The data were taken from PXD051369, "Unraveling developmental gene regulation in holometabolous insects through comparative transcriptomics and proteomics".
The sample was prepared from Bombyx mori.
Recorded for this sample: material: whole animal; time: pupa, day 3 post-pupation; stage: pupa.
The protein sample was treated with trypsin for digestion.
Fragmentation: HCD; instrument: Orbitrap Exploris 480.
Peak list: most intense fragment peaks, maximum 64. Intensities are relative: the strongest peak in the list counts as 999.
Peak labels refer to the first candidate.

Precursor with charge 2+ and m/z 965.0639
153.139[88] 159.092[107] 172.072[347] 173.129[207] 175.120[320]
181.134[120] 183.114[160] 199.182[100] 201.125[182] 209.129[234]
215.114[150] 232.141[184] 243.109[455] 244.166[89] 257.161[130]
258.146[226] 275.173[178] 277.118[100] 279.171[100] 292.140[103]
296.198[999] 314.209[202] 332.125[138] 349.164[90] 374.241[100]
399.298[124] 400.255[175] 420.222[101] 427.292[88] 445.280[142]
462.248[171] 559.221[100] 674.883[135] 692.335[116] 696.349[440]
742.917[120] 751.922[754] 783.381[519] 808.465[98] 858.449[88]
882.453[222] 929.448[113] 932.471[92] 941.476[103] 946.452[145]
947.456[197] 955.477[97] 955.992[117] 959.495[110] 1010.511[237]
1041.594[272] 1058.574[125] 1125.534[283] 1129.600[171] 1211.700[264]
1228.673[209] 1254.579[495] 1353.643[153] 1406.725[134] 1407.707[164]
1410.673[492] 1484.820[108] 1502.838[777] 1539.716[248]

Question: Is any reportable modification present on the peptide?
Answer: No, none.

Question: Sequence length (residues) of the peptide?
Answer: The peptide has 19 residues.

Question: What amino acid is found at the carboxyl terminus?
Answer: K, lysine.

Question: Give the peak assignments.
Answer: 275.173 (y2+); 374.241 (y3+); 445.280 (y4+); 1041.594 (y10+); 1211.700 (y12+); 674.883 (y13++); 1502.838 (y15+); 751.922 (y15++); 808.465 (y16++); 201.125 (b2+); 314.209 (b3+); 427.292 (b4+); 257.161 (y2-H2O+); 258.146 (y2-NH3+); 183.114 (b2-H2O+); 296.198 (b3-H2O+); 173.129 (a2+); 399.298 (a4+); 292.140 (int PGH); 349.164 (int PGHG); 462.248 (int PGHGI)

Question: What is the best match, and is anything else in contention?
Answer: VTLIPGHGIGPEITVAVQK - 0.99

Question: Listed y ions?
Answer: y2, y3, y4, y10, y12, y13, y15 and y16.